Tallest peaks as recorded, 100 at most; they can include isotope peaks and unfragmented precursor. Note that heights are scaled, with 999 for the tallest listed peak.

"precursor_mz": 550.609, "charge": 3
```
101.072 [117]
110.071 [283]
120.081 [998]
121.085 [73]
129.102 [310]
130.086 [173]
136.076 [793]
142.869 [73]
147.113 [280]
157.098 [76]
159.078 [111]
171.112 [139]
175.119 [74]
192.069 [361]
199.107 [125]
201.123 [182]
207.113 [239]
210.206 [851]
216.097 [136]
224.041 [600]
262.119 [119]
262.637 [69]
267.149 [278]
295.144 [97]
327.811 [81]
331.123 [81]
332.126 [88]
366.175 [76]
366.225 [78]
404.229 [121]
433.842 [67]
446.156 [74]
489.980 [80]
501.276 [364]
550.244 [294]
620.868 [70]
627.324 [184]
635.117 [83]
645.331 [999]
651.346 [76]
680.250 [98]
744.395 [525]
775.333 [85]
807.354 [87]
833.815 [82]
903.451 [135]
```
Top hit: YASQDDIIVGSPTAGR
Match confidence: fairly confident
Other possibilities: nothing close
Modifications: none
Chemical formula: C70H112N20O26
Theoretical neutral mass: 1648.8057 Da
Cleavages seen: 6 of 15
Protein's organism: Bacillus subtilis
Residues the ladder does not order: Y1-D6, G10-S11, T13-G15
Labelled peaks: 175.119 y1, 404.229 y4, 501.276 y5, 645.331 y7, 744.395 y8, 680.250 b6, 627.324 y7-H2O, 775.333 b7-H2O, 207.113 a2, 331.123 int(SQD), 101.072 imm Q, 136.076 imm Y

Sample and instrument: The sample was obtained from Bacillus subtilis subsp. subtilis str. 168. Recorded for this sample: strain: 168. Protease used: trypsin. The data come from Q Exactive.